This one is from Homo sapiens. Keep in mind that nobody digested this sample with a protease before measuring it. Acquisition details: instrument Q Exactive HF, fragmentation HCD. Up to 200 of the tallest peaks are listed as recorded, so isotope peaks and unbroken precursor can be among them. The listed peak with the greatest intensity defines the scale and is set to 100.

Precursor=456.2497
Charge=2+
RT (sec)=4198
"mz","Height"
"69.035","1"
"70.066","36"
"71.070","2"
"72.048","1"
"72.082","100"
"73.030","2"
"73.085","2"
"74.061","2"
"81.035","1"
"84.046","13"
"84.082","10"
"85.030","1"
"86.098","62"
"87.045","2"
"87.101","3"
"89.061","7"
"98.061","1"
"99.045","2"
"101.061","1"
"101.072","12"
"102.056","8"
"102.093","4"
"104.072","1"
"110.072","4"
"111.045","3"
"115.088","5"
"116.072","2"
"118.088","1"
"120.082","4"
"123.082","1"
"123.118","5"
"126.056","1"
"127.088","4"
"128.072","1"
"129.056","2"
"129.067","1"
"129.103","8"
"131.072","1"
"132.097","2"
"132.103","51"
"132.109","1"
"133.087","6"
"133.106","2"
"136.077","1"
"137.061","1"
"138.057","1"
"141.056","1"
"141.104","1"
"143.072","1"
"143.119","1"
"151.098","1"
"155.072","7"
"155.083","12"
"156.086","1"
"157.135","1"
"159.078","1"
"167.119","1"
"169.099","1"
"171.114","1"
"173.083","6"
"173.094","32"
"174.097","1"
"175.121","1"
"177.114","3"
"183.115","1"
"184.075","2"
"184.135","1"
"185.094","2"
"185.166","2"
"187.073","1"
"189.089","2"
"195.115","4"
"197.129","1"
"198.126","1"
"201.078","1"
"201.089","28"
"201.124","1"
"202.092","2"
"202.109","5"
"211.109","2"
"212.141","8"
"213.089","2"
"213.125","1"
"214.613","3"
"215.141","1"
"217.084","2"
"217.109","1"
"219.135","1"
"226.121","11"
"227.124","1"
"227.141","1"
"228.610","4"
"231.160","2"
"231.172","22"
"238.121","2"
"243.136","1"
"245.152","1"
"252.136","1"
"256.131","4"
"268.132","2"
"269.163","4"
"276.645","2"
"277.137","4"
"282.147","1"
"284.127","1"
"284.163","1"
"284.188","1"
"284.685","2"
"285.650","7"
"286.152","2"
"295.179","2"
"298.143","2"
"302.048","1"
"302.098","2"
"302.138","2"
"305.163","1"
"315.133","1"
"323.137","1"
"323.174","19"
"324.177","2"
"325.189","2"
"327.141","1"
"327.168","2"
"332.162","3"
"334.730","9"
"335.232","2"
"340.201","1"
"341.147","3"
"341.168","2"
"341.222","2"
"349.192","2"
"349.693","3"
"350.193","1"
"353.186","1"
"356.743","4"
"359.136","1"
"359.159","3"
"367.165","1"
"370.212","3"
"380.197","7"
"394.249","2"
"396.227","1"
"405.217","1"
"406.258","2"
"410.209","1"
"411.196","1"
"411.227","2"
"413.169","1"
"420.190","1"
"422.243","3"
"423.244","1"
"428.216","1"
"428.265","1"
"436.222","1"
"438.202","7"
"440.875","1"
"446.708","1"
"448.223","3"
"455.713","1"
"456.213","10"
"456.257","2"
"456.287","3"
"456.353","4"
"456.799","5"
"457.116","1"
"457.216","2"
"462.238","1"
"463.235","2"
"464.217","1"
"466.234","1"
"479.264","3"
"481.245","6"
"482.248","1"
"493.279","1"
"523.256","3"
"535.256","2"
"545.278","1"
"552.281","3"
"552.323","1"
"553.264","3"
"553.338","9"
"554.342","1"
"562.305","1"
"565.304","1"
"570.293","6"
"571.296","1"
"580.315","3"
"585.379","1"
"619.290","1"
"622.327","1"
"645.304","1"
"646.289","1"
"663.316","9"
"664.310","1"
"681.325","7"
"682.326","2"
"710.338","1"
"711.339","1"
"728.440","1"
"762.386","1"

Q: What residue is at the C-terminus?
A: Leucine or isoleucine [L/I].

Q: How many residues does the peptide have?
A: 9 residues in total.

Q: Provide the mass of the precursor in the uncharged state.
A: Taking the proton mass 1.00728 off the m/z and then multiplying by 2 gives 910.485 Da.

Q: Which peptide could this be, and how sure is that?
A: AETGPPQVL (high, 99%)

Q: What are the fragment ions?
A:
  132.103 y1
  231.172 y2
  553.338 y5
  201.089 b2
  302.138 b3
  359.159 b4
  553.264 b6
  681.325 b7
  341.222 y3-H2O
  284.127 b3-H2O
  341.147 b4-H2O
  438.202 b5-H2O
  535.256 b6-H2O
  663.316 b7-H2O
  762.386 b8-H2O
  173.094 a2
  127.088 int. GP-CO
  155.083 int. GP
  159.078 int. TG
  167.119 int. PP-CO
  195.115 int. PP
  198.126 int. PQ-CO
  226.121 int. PQ
  238.121 int. TGP-H2O
  252.136 int. GPP
  256.131 int. TGP
  323.174 int. PPQ
  325.189 int. PQV
  353.186 int. TGPP
  380.197 int. GPPQ
  422.243 int. PPQV
  70.066 P immonium
  72.082 V immonium
  74.061 T immonium
  84.046 E-H2O immonium
  86.098 L/I immonium
  101.072 Q immonium
  102.056 E immonium
  71.070 P immonium isotope
  73.085 V immonium isotope
  87.101 L/I immonium isotope
  133.106 y1 isotope
  156.086 int. GP isotope
  174.097 a2 isotope
  202.092 b2 isotope
  227.124 int. PQ isotope
  324.177 int. PPQ isotope
  423.244 int. PPQV isotope
  554.342 y5 isotope
  664.310 b7-H2O isotope
  682.326 b7 isotope

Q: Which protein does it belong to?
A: Proline-rich transmembrane protein 2 (PRRT2, Q7Z6L0), residues 30 to 38.

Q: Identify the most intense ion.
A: mz=72.082; ion=V immonium; description=the immonium ion of valine

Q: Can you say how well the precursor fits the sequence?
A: Computed m/z 456.2453, giving +9.7 ppm error.

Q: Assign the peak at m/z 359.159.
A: Assignment for m/z 359.159: b4, i.e. the first 4 residues (AETG), charge 1+.